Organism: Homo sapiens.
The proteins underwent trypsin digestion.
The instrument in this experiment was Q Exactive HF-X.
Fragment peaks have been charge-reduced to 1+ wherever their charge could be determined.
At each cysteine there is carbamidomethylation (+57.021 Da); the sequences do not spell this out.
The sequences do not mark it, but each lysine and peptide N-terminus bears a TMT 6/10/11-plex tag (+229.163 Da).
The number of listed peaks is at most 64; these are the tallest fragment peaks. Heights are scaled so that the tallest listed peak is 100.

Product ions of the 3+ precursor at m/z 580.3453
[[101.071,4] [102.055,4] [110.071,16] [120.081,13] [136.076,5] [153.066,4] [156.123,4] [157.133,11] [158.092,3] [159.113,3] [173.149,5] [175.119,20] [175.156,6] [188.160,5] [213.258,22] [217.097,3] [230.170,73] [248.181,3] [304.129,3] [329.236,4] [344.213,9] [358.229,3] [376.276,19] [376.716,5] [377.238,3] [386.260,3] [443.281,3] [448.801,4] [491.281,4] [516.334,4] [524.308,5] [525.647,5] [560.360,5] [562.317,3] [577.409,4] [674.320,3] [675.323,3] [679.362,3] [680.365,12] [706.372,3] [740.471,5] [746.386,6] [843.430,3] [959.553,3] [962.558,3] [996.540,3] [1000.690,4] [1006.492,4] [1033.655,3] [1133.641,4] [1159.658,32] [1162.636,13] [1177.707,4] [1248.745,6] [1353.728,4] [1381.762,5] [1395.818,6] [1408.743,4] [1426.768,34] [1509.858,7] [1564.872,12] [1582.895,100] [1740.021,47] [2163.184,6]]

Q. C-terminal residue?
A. K (lysine).

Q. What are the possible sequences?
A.
- NFASGHYKK 99%

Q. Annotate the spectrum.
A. cleaved tag at 230.170; y1 at 376.276; immonium H at 110.071; immonium F at 120.081; b1 at 344.213; y7 at 1248.745; y8 at 1395.818; immonium Y at 136.076; b7 at 1006.492; b2 at 491.281; y6 at 1177.707; y3(2+) at 448.801; y4 at 1033.655; b3 at 562.317; b6 at 843.430; b5 at 706.372

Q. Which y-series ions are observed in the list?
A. y1, y3, y4, y6, y7 and y8.